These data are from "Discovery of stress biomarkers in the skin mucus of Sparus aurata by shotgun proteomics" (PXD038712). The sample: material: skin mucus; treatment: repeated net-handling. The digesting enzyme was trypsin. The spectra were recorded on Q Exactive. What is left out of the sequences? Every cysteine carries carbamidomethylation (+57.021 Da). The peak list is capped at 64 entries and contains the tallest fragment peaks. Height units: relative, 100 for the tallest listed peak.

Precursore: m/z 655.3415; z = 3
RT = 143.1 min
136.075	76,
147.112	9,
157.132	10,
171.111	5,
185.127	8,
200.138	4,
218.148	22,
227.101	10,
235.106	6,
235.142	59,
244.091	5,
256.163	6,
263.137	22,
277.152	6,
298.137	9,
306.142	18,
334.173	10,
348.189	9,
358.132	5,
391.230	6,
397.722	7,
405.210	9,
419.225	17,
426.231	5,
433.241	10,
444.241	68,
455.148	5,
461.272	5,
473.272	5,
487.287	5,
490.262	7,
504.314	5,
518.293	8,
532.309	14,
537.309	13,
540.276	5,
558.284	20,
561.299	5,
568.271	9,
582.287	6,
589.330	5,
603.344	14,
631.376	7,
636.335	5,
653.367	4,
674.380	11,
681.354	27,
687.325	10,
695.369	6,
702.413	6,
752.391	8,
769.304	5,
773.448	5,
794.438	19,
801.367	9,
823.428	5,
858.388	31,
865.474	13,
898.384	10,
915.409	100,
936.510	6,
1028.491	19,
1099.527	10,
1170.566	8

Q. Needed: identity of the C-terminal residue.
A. Residue: lysine (K).

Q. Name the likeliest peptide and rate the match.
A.
* YVAAYLLAALGGNENPEAK (0.99)

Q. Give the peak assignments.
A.
136.075 imm Y
147.112 y1+
157.132 LA-CO internal
171.111 VA internal
185.127 LA internal
200.138 y2-H2O+
218.148 y2+
227.101 PE internal
235.106 AY internal
235.142 a2+
244.091 NE internal
256.163 LAA internal
263.137 b2+
277.152 YL internal
298.137 PEA internal
306.142 AAY internal
334.173 b3+
348.189 AYL internal
358.132 NEN internal
405.210 b4+
419.225 AAYL internal
426.231 y4-H2O+
444.241 y4+
461.272 AYLL internal
540.276 y5-H2O+
558.284 y5+
568.271 b5+
681.354 b6+
687.325 y6+
794.438 b7+
801.367 y7+
858.388 y8+
865.474 b8+
898.384 y9-NH3+
915.409 y9+
936.510 b9+
1028.491 y10+
1099.527 y11+
1170.566 y12+